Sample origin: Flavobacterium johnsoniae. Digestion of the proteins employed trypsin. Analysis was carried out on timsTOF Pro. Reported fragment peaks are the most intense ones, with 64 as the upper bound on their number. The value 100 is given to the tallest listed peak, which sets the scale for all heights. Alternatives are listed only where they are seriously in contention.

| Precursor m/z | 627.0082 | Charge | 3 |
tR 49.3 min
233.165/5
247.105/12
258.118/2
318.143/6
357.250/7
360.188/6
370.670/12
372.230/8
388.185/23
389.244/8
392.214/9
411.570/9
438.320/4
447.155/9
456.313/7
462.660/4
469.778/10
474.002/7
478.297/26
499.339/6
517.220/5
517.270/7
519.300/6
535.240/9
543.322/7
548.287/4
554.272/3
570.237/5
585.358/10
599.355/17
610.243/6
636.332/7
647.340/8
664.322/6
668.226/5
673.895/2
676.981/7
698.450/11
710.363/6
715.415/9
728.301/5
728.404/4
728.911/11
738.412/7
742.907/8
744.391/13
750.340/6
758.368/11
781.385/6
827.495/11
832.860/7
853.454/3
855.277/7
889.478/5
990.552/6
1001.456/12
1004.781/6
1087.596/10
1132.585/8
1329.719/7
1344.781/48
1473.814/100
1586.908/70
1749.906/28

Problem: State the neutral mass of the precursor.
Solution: Neutral mass: 1878.003 Da; formula: (m/z − 1.00728) × 3.

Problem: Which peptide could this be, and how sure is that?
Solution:
- EYIEFIEKEIEVPIK | 99%

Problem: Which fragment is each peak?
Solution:
1473.814  y12
1586.908  y13
1344.781  y11
478.297  y8++
388.185  b3-H2O
599.355  y10++
728.911  y12-NH3++
698.450  y6
827.495  y7
469.778  y8-NH3++
585.358  y5
535.240  b4
456.313  y4
357.250  y3
517.220  b4-H2O
728.404  y12-H2O++